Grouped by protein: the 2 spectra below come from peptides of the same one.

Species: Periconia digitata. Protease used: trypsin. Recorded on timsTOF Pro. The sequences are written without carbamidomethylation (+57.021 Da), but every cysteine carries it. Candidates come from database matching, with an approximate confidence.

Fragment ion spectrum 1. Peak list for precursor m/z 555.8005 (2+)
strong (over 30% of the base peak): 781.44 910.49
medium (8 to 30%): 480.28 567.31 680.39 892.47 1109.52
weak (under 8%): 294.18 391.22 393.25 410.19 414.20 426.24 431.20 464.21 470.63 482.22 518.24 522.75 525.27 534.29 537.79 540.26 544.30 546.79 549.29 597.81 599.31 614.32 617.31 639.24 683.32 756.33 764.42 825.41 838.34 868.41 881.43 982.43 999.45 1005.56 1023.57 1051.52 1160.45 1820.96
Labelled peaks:
294.18: y2
391.22: y7^2
393.25: y3
480.28: y4
544.30: b5
549.29: y5-H2O
567.31: y5
680.39: y6
764.42: y7-NH3
781.44: y7
892.47: y8-H2O
910.49: y8
1005.56: y9-H2O
1023.57: y9
ID: SLETLSSVFK
Conf.: very high, 99%

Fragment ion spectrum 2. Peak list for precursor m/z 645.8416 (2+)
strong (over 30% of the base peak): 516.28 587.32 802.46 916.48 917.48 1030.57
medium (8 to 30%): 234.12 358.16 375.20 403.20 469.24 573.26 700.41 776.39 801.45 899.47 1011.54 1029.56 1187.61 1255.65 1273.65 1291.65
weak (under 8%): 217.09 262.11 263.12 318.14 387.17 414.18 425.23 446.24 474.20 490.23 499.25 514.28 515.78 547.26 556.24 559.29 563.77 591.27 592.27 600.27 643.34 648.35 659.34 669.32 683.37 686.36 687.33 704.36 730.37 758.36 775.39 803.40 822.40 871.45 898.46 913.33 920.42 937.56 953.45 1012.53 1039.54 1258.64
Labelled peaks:
262.11: b2
375.20: b3
403.20: y3
490.23: b4
499.25: y4-NH3
516.28: y4
573.26: b5-H2O
587.32: y5
591.27: b5
683.37: y6-NH3
687.33: b6-NH3
700.41: y6
704.36: b6
758.36: b7-NH3
775.39: b7
801.45: y7
871.45: b8-NH3
898.46: y8-H2O
916.48: y8
1011.54: y9-H2O
1012.53: y9-NH3
1029.56: y9
ID: NFLDTLALNNR
Conf.: very high, 99%

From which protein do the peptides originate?
ATP synthase subunit 5, mitochondrial (PDIGIT_LOCUS12720, A0A9W4XPI7).

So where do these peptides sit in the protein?
SLETLSSVFK (74-83), NFLDTLALNNR (124-134).

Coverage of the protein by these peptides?
Coverage: 21 of 232 residues, 9%.